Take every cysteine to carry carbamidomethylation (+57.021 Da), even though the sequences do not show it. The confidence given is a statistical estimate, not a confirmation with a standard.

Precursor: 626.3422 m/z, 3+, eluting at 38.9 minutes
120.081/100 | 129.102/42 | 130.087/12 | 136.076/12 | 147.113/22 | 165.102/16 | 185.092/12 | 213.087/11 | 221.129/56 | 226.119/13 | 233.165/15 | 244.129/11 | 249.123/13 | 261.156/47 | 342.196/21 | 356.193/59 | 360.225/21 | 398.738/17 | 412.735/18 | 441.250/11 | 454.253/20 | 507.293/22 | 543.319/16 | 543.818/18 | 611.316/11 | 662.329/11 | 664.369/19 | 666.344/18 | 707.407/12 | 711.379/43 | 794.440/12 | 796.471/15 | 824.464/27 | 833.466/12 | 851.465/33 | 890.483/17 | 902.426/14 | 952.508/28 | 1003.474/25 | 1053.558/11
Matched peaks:
m/z 147.113: y1 +K
m/z 261.156: y2 +N
m/z 360.225: y3 +V
m/z 507.293: y4 +F
m/z 707.407: y6 +SL
m/z 794.440: y7 +S
m/z 851.465: y8 +G
m/z 952.508: y9 +T
m/z 1053.558: y10 +T
m/z 890.483: y16²⁺
m/z 213.087: b2 +PD
m/z 711.379: b6
m/z 356.193: b6²⁺
m/z 824.464: b7 +L
m/z 412.735: b7²⁺
m/z 129.102: y1-H2O
m/z 130.087: y1-NH3
m/z 244.129: y2-NH3
m/z 454.253: b8-H2O²⁺
m/z 185.092: a2
m/z 796.471: a7
m/z 120.081: immonium F
First choice: PDTRLQLTTGSSLFVNK
Estimated confidence: very strong, 99%
PTMs: none
Molecular formula: C82H137N23O27
Explained intensity: 65%
Bond coverage: 12 of 16
Neutral mass: 1876.005 Da

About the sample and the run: Sample conditions: run type: standard. Spectra were acquired by HCD fragmentation. Origin: chemical peptide synthesis.